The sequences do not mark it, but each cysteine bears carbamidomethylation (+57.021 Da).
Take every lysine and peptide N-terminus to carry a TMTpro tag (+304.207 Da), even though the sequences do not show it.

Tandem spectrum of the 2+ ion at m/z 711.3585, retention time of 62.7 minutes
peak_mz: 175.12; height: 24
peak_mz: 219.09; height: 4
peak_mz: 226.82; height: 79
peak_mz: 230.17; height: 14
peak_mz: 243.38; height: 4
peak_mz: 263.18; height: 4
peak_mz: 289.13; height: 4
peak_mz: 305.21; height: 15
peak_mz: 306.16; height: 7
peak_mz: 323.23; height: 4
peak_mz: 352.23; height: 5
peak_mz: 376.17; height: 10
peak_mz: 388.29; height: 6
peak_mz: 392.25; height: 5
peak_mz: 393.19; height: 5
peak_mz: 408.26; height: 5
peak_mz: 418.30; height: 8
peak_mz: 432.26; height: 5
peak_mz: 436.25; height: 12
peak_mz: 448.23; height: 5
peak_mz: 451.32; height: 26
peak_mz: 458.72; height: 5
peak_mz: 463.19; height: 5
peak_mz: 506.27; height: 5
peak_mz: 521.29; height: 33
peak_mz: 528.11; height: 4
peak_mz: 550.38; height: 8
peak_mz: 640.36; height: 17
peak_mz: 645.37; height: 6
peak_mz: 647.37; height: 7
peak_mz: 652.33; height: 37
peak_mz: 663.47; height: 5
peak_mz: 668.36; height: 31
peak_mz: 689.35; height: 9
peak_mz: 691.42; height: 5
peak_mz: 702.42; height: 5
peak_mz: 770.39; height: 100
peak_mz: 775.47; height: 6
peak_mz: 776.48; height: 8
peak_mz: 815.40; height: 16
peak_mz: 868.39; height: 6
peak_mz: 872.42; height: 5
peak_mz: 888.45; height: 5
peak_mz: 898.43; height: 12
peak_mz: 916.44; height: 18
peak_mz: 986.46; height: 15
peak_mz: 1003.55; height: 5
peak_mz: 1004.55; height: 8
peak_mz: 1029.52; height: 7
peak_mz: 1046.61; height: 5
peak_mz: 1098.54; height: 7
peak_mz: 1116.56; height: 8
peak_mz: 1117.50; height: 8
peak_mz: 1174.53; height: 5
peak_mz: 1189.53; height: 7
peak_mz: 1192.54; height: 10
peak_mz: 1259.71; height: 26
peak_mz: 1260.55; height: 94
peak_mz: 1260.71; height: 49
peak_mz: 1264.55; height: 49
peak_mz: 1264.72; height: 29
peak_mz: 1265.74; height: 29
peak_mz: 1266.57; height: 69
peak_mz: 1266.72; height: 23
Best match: MTDYTLSMR, probability 99%
Chemical formula: C54[13C]7H101N13[15N]2O19S2
Theoretical neutral mass: 1420.7015 Da
Precursor mass error: +0.7 ppm
Share of listed intensity explained: 30%
Backbone bonds with an ion: 7 of 8
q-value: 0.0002
Residues whose order the peaks leave open: T2-D3
Ions assigned: 175.12 y1; 306.16 y2; 393.19 y3; 506.27 y4; 770.39 y6; 986.46 y8; 436.25 b1; 652.33 b3; 815.40 b4; 916.44 b5; 1029.52 b6; 1116.56 b7; 289.13 y2-NH3; 376.17 y3-NH3; 868.39 y7-NH3; 898.43 b5-H2O; 1098.54 b7-H2O; 408.26 a1; 305.21 tag ion

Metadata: The protease here was trypsin. Measurements were performed with Orbitrap Fusion Lumos as the instrument.